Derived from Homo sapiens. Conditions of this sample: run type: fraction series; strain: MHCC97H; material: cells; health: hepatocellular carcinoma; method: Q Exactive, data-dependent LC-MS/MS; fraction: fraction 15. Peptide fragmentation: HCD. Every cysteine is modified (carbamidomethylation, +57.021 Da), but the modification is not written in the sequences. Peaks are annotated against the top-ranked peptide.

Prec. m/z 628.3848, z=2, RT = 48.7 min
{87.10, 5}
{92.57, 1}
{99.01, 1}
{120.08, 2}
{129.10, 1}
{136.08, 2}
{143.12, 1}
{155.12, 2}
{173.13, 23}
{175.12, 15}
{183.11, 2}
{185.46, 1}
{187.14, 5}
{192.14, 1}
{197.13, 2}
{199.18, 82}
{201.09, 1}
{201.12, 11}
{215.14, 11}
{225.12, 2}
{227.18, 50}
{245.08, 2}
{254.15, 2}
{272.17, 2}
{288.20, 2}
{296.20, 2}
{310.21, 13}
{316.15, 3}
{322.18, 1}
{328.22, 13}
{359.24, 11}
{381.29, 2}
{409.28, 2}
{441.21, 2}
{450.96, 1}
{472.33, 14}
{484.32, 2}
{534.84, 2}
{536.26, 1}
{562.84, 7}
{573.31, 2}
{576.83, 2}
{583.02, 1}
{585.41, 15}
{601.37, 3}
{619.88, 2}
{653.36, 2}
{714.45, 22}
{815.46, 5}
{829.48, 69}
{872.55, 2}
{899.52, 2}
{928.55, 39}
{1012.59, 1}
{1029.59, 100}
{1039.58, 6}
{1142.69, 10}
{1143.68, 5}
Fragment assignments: 175.12 y1, 288.20 y2, 359.24 y3, 472.33 y4, 585.41 y5, 714.45 y6, 829.48 y7, 928.55 y8, 1029.59 y9, 227.18 b2, 328.22 b3, 562.84 y10-H2O(2+), 310.21 b3-H2O, 409.28 b4-H2O, 199.18 a2, 173.13 internal TV-CO, 183.11 internal TV-H2O, 187.14 internal LT-CO, 197.13 internal LT-H2O, 201.12 internal TV, 215.14 internal LT, 245.08 internal DE, 316.15 internal TVD
Sequence: ILTVDELLAIR, 0.99
Elemental formula: C57H102N14O17
Monoisotopic mass: 1254.7547 Da
Bond coverage: 9 of 10